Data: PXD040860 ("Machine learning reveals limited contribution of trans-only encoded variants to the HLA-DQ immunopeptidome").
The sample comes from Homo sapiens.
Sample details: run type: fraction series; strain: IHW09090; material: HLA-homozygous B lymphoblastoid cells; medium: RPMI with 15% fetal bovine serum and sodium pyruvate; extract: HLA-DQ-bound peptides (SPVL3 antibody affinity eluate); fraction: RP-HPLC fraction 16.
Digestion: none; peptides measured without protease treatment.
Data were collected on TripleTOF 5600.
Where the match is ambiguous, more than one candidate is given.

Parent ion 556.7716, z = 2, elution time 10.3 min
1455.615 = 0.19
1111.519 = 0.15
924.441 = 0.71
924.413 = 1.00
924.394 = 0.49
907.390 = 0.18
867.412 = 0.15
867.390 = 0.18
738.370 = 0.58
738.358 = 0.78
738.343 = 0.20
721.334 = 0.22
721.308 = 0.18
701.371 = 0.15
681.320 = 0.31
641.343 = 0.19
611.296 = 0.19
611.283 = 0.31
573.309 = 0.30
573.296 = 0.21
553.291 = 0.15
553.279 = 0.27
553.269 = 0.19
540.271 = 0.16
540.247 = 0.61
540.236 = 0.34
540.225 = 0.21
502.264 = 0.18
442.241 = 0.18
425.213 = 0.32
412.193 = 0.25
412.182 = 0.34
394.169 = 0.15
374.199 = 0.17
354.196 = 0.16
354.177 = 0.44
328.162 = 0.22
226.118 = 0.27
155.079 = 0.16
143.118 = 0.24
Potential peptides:
- ADPGAQAQQGLG - confident
Modifications: none
Molecular formula: C45H73N15O18
Monoisotopic mass: 1111.5258 Da
Mass error: +2.6 ppm
Bonds covered: 6 of 11
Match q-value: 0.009
Organism: Homo sapiens
Measured neutral mass: 1111.529 Da
Order not fixed by the main ion series: A1-A5, L11-G12
Peaks accounted for: 226.12 = PGA internal | 328.16 = QAQ internal | 354.18 = PGAQ internal | 374.20 = y4 | 394.17 = b5-H2O | 412.18 = b5 | 425.21 = PGAQA internal | 502.26 = y5 | 540.24 = b6 | 553.27 = PGAQAQ internal | 573.30 = y6 | 611.28 = b7 | 701.37 = y7 | 721.33 = b8-H2O | 867.39 = b9 | 907.39 = b10-NH3 | 924.41 = b10